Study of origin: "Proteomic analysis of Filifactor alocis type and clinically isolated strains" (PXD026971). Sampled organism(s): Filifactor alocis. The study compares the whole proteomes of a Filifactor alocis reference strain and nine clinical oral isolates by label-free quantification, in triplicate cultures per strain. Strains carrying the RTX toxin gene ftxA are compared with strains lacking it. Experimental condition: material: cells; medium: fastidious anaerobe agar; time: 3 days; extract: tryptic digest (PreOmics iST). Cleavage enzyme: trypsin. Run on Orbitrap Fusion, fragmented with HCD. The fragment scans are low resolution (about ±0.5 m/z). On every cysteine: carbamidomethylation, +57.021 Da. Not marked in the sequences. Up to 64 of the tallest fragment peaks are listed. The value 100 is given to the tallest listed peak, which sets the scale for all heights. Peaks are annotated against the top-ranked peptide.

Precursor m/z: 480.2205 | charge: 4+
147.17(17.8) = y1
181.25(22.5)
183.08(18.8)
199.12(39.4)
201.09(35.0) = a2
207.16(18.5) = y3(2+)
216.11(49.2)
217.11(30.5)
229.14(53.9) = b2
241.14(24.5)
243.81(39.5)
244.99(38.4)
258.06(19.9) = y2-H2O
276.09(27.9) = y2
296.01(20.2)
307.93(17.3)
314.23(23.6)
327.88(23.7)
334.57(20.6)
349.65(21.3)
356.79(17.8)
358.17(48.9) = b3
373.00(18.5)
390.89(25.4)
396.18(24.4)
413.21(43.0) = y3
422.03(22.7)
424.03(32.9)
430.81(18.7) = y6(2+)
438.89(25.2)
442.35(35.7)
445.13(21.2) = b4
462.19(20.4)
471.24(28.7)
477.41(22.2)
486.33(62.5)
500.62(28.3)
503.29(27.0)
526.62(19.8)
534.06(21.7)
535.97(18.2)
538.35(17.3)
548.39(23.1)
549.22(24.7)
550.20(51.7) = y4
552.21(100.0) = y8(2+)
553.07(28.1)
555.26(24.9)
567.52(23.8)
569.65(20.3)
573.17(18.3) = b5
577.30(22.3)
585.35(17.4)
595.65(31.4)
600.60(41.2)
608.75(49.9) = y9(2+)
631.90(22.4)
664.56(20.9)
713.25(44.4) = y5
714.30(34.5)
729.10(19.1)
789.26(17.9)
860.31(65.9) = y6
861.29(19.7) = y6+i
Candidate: IDESQELNEFYHHEK
Confidence: 99%
Chemical formula: C84H120N22O30
Calculated monoisotopic mass: 1916.8541 Da
Precursor error: -0.6 ppm
Cleavages seen: 12 of 14
Source protein: Pyridine nucleotide-disulfide oxidoreductase (HMPREF0389_00598, D6GPH8)
Location: 89-103
Organism: Filifactor alocis